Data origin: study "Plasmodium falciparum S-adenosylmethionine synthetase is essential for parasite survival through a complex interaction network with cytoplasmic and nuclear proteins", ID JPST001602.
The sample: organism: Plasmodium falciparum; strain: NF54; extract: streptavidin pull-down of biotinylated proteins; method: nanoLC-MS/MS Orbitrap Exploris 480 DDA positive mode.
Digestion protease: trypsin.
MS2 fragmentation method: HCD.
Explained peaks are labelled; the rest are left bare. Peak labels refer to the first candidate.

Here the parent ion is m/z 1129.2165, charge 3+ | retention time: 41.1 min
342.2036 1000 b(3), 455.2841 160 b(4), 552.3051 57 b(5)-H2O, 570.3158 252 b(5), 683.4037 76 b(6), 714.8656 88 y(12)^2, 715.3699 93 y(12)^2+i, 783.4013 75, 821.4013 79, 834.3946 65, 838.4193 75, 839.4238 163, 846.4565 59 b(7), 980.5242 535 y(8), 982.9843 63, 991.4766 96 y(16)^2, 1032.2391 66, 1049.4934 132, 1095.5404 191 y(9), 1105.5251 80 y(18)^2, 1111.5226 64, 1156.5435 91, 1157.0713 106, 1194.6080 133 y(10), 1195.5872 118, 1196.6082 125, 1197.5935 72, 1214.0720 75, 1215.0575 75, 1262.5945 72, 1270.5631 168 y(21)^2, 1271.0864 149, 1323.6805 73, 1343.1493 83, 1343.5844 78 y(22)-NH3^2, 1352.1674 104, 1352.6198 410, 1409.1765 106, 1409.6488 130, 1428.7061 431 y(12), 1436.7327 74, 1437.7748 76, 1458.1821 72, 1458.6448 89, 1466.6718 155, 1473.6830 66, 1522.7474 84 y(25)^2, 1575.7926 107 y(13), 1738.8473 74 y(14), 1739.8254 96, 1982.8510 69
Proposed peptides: {"DIILDIYNDTLDENYFPHVDPTHQQEIK": "probable"}
Modifications: none
Calculated mass: 3384.6150 Da
Error: +3.7 ppm
Bonds covered: 13 of 27
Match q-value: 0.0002
Neutral mass: 3384.628 Da
Order not fixed by the main ion series: D1-I3, N8-T10, L11-D12, E13-N14, P17-H18, P21-K28